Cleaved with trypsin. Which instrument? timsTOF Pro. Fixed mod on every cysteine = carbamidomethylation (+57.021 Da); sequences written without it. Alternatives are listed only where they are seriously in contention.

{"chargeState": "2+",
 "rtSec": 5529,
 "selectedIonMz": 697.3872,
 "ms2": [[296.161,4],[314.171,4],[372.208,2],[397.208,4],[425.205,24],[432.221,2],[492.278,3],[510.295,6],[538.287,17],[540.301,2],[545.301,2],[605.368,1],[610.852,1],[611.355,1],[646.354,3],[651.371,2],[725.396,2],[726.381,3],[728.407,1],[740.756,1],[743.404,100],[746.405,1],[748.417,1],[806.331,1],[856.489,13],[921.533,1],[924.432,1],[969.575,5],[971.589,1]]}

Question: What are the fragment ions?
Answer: y3 432.221, y4 545.301, y5 646.354, y6 743.404, y6++ 372.208, y7 856.489, y8 969.575, b3 296.161, b4 425.205, b5 538.287, b6 651.371, b7 748.417, y6-H2O 725.396, y6-NH3 726.381, a4 397.208, a5 510.295, internal LAE 314.171

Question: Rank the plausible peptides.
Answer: (-17.03)-QLAELIPTLEQR (almost certain, 99%)